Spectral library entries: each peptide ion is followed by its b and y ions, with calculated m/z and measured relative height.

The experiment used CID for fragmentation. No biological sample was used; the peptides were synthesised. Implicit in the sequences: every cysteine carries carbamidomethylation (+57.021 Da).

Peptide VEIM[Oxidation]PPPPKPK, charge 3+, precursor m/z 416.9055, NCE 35
m/z=229.118, i=42, annotation=b2
m/z=235.160, i=2, annotation=y4++
m/z=244.166, i=6, annotation=y2
m/z=283.687, i=2, annotation=y5++
m/z=332.213, i=5, annotation=y6++
m/z=342.202, i=9, annotation=b3
m/z=372.261, i=7, annotation=y3
m/z=380.739, i=29, annotation=y7++
m/z=454.257, i=21, annotation=y8++
m/z=469.313, i=13, annotation=y4
m/z=489.238, i=10, annotation=b4
m/z=503.276, i=1, annotation=b9++
m/z=510.799, i=100, annotation=y9++
m/z=566.366, i=35, annotation=y5
m/z=575.320, i=50, annotation=y10++
m/z=586.291, i=5, annotation=b5
m/z=663.419, i=4, annotation=y6
m/z=683.343, i=3, annotation=b6
m/z=760.472, i=31, annotation=y7

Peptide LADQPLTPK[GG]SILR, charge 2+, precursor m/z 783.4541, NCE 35
m/z=288.203, i=2, annotation=y2
m/z=300.155, i=5, annotation=b3
m/z=401.287, i=2, annotation=y3
m/z=414.259, i=4, annotation=y6++
m/z=428.214, i=14, annotation=b4
m/z=464.782, i=4, annotation=y7++
m/z=488.319, i=9, annotation=y4
m/z=525.267, i=2, annotation=b5
m/z=539.798, i=1, annotation=b9++
m/z=569.851, i=23, annotation=y9++
m/z=633.880, i=7, annotation=y10++
m/z=638.351, i=7, annotation=b6
m/z=639.856, i=2, annotation=b11++
m/z=691.394, i=12, annotation=y11++
m/z=726.912, i=15, annotation=y12++
m/z=730.457, i=3, annotation=y5
m/z=739.398, i=18, annotation=b7
m/z=827.510, i=100, annotation=y6
m/z=928.557, i=35, annotation=y7
m/z=1041.641, i=14, annotation=y8
m/z=1078.589, i=5, annotation=b9
m/z=1138.694, i=94, annotation=y9
m/z=1278.705, i=1, annotation=b11
m/z=1391.789, i=3, annotation=b12

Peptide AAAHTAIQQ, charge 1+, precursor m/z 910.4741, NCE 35
m/z=351.178, i=4, annotation=b4
m/z=452.225, i=14, annotation=b5
m/z=523.262, i=30, annotation=b6
m/z=560.304, i=5, annotation=y5
m/z=636.346, i=92, annotation=b7
m/z=697.363, i=17, annotation=y6
m/z=764.405, i=100, annotation=b8
m/z=768.400, i=19, annotation=y7
m/z=839.437, i=3, annotation=y8

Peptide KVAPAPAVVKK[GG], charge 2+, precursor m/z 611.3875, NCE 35
m/z=228.171, i=4, annotation=b2
m/z=261.156, i=20, annotation=y1
m/z=282.679, i=5, annotation=b6++
m/z=299.208, i=19, annotation=b3
m/z=367.732, i=1, annotation=b8++
m/z=378.242, i=16, annotation=y6++
m/z=389.251, i=22, annotation=y2
m/z=396.261, i=1, annotation=b4
m/z=413.761, i=5, annotation=y7++
m/z=462.287, i=15, annotation=y8++
m/z=467.298, i=14, annotation=b5
m/z=488.319, i=17, annotation=y3
m/z=497.806, i=34, annotation=y9++
m/z=547.340, i=5, annotation=y10++
m/z=564.350, i=1, annotation=b6
m/z=587.388, i=6, annotation=y4
m/z=635.388, i=4, annotation=b7
m/z=658.425, i=3, annotation=y5
m/z=734.456, i=14, annotation=b8
m/z=755.477, i=53, annotation=y6
m/z=826.515, i=10, annotation=y7
m/z=833.524, i=20, annotation=b9
m/z=923.567, i=100, annotation=y8
m/z=961.619, i=28, annotation=b10
m/z=994.604, i=46, annotation=y9
m/z=1093.673, i=16, annotation=y10

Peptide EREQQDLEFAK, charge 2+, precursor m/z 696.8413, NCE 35
m/z=218.150, i=9, annotation=y2
m/z=286.151, i=4, annotation=b2
m/z=365.218, i=38, annotation=y3
m/z=415.194, i=3, annotation=b3
m/z=494.261, i=12, annotation=y4
m/z=514.736, i=5, annotation=b8++
m/z=543.252, i=5, annotation=b4
m/z=588.270, i=7, annotation=b9++
m/z=607.345, i=92, annotation=y5
m/z=623.789, i=3, annotation=b10++
m/z=632.320, i=84, annotation=y10++
m/z=671.311, i=11, annotation=b5
m/z=722.372, i=9, annotation=y6
m/z=786.338, i=100, annotation=b6
m/z=850.430, i=4, annotation=y7
m/z=899.422, i=26, annotation=b7
m/z=978.489, i=2, annotation=y8
m/z=1028.464, i=90, annotation=b8
m/z=1107.532, i=9, annotation=y9
m/z=1175.533, i=42, annotation=b9
m/z=1246.570, i=60, annotation=b10

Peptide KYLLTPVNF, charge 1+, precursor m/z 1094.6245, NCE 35
m/z=405.250, i=8, annotation=b3
m/z=476.250, i=47, annotation=y4
m/z=518.334, i=7, annotation=b4
m/z=577.298, i=35, annotation=y5
m/z=619.381, i=100, annotation=b5
m/z=690.382, i=6, annotation=y6
m/z=716.434, i=3, annotation=b6
m/z=803.466, i=8, annotation=y7
m/z=815.503, i=44, annotation=b7
m/z=929.545, i=72, annotation=b8
m/z=966.529, i=17, annotation=y8

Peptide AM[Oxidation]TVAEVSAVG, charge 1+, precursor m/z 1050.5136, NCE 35
m/z=619.276, i=2, annotation=b6
m/z=718.344, i=8, annotation=b7
m/z=805.376, i=6, annotation=b8
m/z=832.441, i=1, annotation=y9
m/z=876.413, i=31, annotation=b9
m/z=975.482, i=100, annotation=b10

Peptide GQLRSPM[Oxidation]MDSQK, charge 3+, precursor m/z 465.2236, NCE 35
m/z=147.113, i=1, annotation=y1
m/z=186.087, i=21, annotation=b2
m/z=299.171, i=5, annotation=b3
m/z=362.203, i=7, annotation=y3
m/z=393.700, i=27, annotation=b7++
m/z=426.683, i=7, annotation=y7++
m/z=459.220, i=62, annotation=b8++
m/z=477.230, i=3, annotation=y4
m/z=516.734, i=3, annotation=b9++
m/z=542.305, i=2, annotation=b5
m/z=548.250, i=25, annotation=y9++
m/z=560.250, i=1, annotation=b10++
m/z=604.792, i=100, annotation=y10++
m/z=608.271, i=14, annotation=y5
m/z=624.279, i=3, annotation=b11++
m/z=755.306, i=2, annotation=y6

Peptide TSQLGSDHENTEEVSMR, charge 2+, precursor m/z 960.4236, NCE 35
m/z=317.146, i=5, annotation=b3
m/z=393.191, i=30, annotation=y3
m/z=430.230, i=8, annotation=b4
m/z=483.221, i=5, annotation=y8++
m/z=487.251, i=3, annotation=b5
m/z=492.260, i=33, annotation=y4
m/z=574.283, i=2, annotation=b6
m/z=616.272, i=15, annotation=y10++
m/z=621.302, i=45, annotation=y5
m/z=673.786, i=2, annotation=y11++
m/z=689.310, i=12, annotation=b7
m/z=714.797, i=2, annotation=b13++
m/z=717.302, i=5, annotation=y12++
m/z=745.812, i=50, annotation=y13++
m/z=750.345, i=24, annotation=y6
m/z=764.332, i=3, annotation=b14++
m/z=802.354, i=80, annotation=y14++
m/z=826.369, i=30, annotation=b8
m/z=851.393, i=35, annotation=y7
m/z=866.384, i=18, annotation=y15++
m/z=873.368, i=3, annotation=b16++
m/z=909.900, i=14, annotation=y16++
m/z=965.436, i=18, annotation=y8
m/z=1069.454, i=17, annotation=b10
m/z=1094.478, i=68, annotation=y9
m/z=1170.502, i=14, annotation=b11
m/z=1231.537, i=100, annotation=y10
m/z=1299.545, i=26, annotation=b12
m/z=1346.564, i=41, annotation=y11
m/z=1428.587, i=33, annotation=b13
m/z=1433.596, i=33, annotation=y12
m/z=1490.618, i=83, annotation=y13
m/z=1527.656, i=33, annotation=b14
m/z=1603.702, i=15, annotation=y14
m/z=1614.688, i=9, annotation=b15
m/z=1745.728, i=9, annotation=b16

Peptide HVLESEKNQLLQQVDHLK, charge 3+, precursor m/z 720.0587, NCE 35
m/z=237.135, i=16, annotation=b2
m/z=240.134, i=2, annotation=b4++
m/z=260.197, i=2, annotation=y2
m/z=350.219, i=4, annotation=b3
m/z=397.256, i=16, annotation=y3
m/z=412.219, i=4, annotation=b7++
m/z=469.241, i=4, annotation=b8++
m/z=479.261, i=27, annotation=b4
m/z=490.780, i=4, annotation=y8++
m/z=512.283, i=12, annotation=y4
m/z=533.270, i=4, annotation=b9++
m/z=547.322, i=4, annotation=y9++
m/z=566.293, i=6, annotation=b5
m/z=589.812, i=18, annotation=b10++
m/z=611.351, i=10, annotation=y5
m/z=646.354, i=41, annotation=b11++
m/z=668.373, i=14, annotation=y11++
m/z=695.336, i=18, annotation=b6
m/z=710.383, i=100, annotation=b12++
m/z=732.420, i=8, annotation=y12++
m/z=739.410, i=12, annotation=y6
m/z=774.412, i=8, annotation=b13++
m/z=823.431, i=10, annotation=b7
m/z=840.457, i=18, annotation=y14++
m/z=867.468, i=20, annotation=y7
m/z=881.460, i=31, annotation=b15++
m/z=904.979, i=24, annotation=y15++
m/z=937.474, i=4, annotation=b8
m/z=949.990, i=16, annotation=b16++
m/z=961.521, i=94, annotation=y16++
m/z=980.552, i=22, annotation=y8
m/z=1006.532, i=24, annotation=b17++
m/z=1011.055, i=45, annotation=y17++
m/z=1093.636, i=4, annotation=y9
m/z=1178.616, i=6, annotation=b10
m/z=1221.695, i=2, annotation=y10
m/z=1291.700, i=2, annotation=b11

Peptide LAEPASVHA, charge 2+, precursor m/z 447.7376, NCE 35
m/z=185.128, i=37, annotation=b2
m/z=207.111, i=2, annotation=y4++
m/z=227.114, i=6, annotation=y2
m/z=242.629, i=3, annotation=y5++
m/z=291.156, i=4, annotation=y6++
m/z=314.171, i=36, annotation=b3
m/z=326.182, i=7, annotation=y3
m/z=355.677, i=19, annotation=y7++
m/z=391.196, i=5, annotation=y8++
m/z=403.214, i=5, annotation=b8++
m/z=411.224, i=2, annotation=b4
m/z=413.214, i=9, annotation=y4
m/z=482.261, i=2, annotation=b5
m/z=484.251, i=5, annotation=y5
m/z=581.304, i=100, annotation=y6
m/z=710.347, i=29, annotation=y7
m/z=781.384, i=4, annotation=y8

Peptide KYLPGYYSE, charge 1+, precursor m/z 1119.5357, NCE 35
m/z=559.324, i=1, annotation=b5
m/z=715.293, i=100, annotation=y6
m/z=722.387, i=12, annotation=b6
m/z=828.377, i=26, annotation=y7
m/z=885.451, i=24, annotation=b7
m/z=972.483, i=14, annotation=b8
m/z=991.441, i=3, annotation=y8

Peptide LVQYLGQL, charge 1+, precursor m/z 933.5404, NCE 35
m/z=317.182, i=1, annotation=y3
m/z=341.218, i=4, annotation=b3
m/z=430.266, i=3, annotation=y4
m/z=504.282, i=13, annotation=b4
m/z=593.329, i=14, annotation=y5
m/z=617.366, i=54, annotation=b5
m/z=674.387, i=29, annotation=b6
m/z=721.388, i=21, annotation=y6
m/z=802.446, i=100, annotation=b7
m/z=820.456, i=3, annotation=y7